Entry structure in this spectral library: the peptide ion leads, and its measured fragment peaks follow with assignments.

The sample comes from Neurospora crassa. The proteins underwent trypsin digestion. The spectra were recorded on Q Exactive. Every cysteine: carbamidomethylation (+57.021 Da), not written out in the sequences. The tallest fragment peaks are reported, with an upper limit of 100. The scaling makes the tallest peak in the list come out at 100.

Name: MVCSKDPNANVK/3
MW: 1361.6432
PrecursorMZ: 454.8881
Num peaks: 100
101.071 10
102.055 7
104.053 44 M immonium
110.072 100
115.087 4
117.102 9
120.081 9
127.087 3
129.102 95 y1-H2O
130.086 27 y1-NH3
133.043 12 C(cam) immonium
136.076 16
138.055 3
138.066 4
139.087 4
141.102 4
147.113 32 y1
157.060 4
158.100 46
169.097 4
173.092 5
173.128 4
175.052 3
175.119 20
178.134 12
185.165 3
186.089 3
186.124 7
195.088 14
199.107 3
203.121 85 a2
204.136 3
206.129 3
207.112 10
212.102 8
216.134 13 y4^2
218.150 3
220.075 4
223.155 66
225.098 8
226.118 9
226.154 3
231.117 5 b2
232.110 3
240.135 3
244.166 3
246.181 9 y2
248.069 4
251.150 15
261.156 10
283.139 8 internal PNA
284.166 2
312.178 5
324.144 8
328.143 4
333.157 3
342.156 17
348.186 10
360.227 4 y3
397.182 9 internal PNAN
398.166 3 internal DPNA
413.192 8
426.217 12
431.261 9 y4
434.202 3
461.274 3
467.735 5
468.254 3
470.216 9
473.180 3
474.240 14
483.233 4
487.242 3
491.192 14 internal CSKD
496.247 4 internal PNANV
509.745 2
511.253 4
526.260 3
545.303 3 y5
558.275 48
566.770 11 y10^2
583.296 3
587.328 4
594.280 3
611.267 2
613.293 3
626.334 3
642.356 47 y6
655.275 28
674.353 9
740.371 3
757.380 11 y7
768.364 7
780.365 5
797.403 15
798.392 3
837.388 3
870.334 3
969.422 10
972.514 3 y9
Probability: 99%

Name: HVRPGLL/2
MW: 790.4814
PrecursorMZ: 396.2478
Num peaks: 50
110.072 100 H immonium
112.087 3 R-NH3 immonium
120.081 3
129.102 8
130.086 3
132.102 11 y1
136.076 4
138.066 5
147.112 2
155.082 5 internal PG
157.108 1
159.113 3
164.118 4
171.113 2 internal GL
175.119 5
186.124 2
195.087 1
200.103 1
209.140 23 a2
237.134 12 b2
239.150 9
245.186 2 y2
251.149 3
256.176 6 internal VR
268.165 6 internal PGL
274.159 7 b5^2
283.164 3
316.703 18
330.700 3 b6^2
339.706 16
376.208 4 b3-NH3
393.236 5 b3
399.260 8 y4
442.278 4
495.340 5
510.262 1
519.313 1 a5
530.283 8 b5-NH3
538.334 3 y5-NH3
541.346 10
547.310 7 b5
555.361 21 y5
615.372 1
632.398 10 a6
643.362 3 b6-NH3
654.429 44 y6
660.394 5 b6
679.387 1
691.358 1
718.407 3
Probability: 95%